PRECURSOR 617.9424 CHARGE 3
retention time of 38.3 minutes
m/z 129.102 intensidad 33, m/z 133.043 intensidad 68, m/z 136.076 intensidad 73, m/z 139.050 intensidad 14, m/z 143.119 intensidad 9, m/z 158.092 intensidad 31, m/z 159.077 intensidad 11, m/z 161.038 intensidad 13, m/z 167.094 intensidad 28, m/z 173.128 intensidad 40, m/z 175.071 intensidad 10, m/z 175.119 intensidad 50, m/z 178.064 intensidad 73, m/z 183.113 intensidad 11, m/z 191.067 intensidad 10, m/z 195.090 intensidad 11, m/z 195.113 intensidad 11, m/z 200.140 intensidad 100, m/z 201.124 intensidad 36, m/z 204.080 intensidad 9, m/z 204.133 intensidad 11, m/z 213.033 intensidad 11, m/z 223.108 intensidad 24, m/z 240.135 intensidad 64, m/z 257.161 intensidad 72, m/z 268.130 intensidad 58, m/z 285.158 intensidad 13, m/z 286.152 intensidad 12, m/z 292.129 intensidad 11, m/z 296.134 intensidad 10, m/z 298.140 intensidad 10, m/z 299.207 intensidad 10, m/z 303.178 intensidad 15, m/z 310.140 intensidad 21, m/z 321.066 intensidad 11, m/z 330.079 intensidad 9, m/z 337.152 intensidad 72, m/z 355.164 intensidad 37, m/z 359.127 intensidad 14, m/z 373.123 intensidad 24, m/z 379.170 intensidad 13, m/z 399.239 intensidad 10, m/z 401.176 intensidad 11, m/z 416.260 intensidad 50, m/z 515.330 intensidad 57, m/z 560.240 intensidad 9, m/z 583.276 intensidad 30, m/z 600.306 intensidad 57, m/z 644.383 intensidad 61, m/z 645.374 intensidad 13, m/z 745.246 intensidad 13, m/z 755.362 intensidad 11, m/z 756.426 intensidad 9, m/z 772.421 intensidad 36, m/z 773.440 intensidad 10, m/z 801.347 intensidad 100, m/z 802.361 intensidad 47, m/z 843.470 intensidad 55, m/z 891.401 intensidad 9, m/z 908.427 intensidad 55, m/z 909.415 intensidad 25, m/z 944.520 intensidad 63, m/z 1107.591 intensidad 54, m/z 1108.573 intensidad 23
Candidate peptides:
#1 C[Carbamidomethyl]C[Carbamidomethyl]ETGHYTAQEVIQR [0.99]
Calculated monoisotopic mass: 1850.8040 Da
Error: +0.8 ppm
Matched intensity: 35%
Bonds covered: 10 of 14
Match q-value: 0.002
Protein: Adenosine kinase (Tb06.4M18.780, Q584S0)
Residues: 318-332
Organism: Trypanosoma brucei
Order taken from the database: E3-H6
Fragment matches: 136.08 = Imm-Y, 133.04 = a_1+, 944.52 = y_8+, 644.38 = y_5+, 515.33 = y_4+, 843.47 = y_7+, 1107.59 = y_9+, 175.12 = y_1+, 416.26 = y_3+, 772.42 = y_6+, 158.09 = y_1-NH3+, 373.12 = b_6++, 303.18 = y_2+, 745.25 = b_6+, 286.15 = y_2-NH3+, 321.07 = b_2+, 399.24 = y_3-NH3+, 296.13 = internal-TGH

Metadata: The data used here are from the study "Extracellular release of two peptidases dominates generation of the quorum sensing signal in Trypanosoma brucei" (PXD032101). The sample derives from Trypanosoma brucei. Conditions of this sample: material: culture supernatant (released proteins); medium: Creek's Minimal Medium without serum; time: stumpy form; extract: acetone-precipitated protein, in-gel trypsin digest. Cleavage enzyme: trypsin. MS/MS acquired on Q Exactive.